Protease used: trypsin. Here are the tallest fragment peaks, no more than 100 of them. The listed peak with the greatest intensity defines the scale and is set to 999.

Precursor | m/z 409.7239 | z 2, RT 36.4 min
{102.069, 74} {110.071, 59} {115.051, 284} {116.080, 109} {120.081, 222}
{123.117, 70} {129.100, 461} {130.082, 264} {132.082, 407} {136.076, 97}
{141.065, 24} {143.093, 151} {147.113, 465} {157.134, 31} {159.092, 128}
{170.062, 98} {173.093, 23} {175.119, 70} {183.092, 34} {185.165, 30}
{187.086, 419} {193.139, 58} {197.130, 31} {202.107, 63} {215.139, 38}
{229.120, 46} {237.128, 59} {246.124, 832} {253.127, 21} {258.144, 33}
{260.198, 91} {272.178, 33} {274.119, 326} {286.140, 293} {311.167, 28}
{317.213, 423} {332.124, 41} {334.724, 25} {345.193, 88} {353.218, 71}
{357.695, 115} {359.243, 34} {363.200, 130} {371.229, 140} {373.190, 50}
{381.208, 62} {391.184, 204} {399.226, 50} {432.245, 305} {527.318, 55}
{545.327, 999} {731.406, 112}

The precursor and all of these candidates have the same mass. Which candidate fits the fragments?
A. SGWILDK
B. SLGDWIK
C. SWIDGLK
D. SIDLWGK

C fits best.

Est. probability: 0.99
Ions assigned: {"y(1)": 147.113, "y(2)": 260.198, "y(3)": 317.213, "y(4)": 432.245, "y(5)": 545.327, "y(6)": 731.406, "b(2)": 274.119, "y(5)-H2O": 527.318, "y(6)-NH3++": 357.695, "a(2)": 246.124, "int. ID": 229.120, "int. IDG": 286.140, "int. IDGL": 399.226, "imm. W": 159.092}